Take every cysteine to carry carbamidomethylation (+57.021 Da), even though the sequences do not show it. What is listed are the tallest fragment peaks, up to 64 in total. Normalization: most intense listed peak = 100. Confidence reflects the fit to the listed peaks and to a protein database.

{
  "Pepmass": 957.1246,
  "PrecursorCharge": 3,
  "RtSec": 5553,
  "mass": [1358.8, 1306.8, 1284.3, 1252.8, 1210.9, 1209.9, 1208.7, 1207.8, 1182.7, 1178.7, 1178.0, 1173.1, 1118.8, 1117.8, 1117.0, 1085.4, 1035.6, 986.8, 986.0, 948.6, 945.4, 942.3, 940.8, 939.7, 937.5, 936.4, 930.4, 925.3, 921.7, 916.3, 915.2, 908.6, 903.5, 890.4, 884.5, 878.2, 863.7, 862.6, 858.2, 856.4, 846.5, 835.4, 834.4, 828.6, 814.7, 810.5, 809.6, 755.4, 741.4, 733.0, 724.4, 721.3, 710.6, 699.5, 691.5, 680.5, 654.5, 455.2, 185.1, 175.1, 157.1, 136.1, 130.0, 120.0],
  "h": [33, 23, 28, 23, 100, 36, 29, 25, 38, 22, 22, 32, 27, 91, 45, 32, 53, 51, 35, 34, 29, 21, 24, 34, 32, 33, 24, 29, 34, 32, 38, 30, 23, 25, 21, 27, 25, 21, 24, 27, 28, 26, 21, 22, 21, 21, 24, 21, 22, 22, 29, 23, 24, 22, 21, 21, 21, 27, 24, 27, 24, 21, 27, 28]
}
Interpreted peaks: y1 175.1 | y6 699.5 | y7 846.5 | y10 1252.8 | y11²⁺ 691.5 | y14²⁺ 878.2 | y15²⁺ 921.7 | y16²⁺ 986.0 | y17²⁺ 1035.6 | y18²⁺ 1117.0 | y20²⁺ 1209.9 | y21³⁺ 856.4 | b14²⁺ 809.6 | y1-H2O 157.1 | b2-H2O 185.1 | Imm-F 120.0 | Imm-Y 136.1
Candidate: TTTM(ox)GEYVESLIM(ox)EDKYFNTVLPR
ID confidence: firm
Theoretical neutral mass: 2868.3561 Da | Precursor mass error: -1.5 ppm | Intensity explained: 26% | Stretches of unproven order: G5-E6, L11-M13, D15-Y17, N19-P23

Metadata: Sample species: Toxoplasma gondii. The peptides result from digestion with trypsin. Tandem mass spectra were obtained on Orbitrap Eclipse. MS2 resolution: low (0.5 m/z tolerance).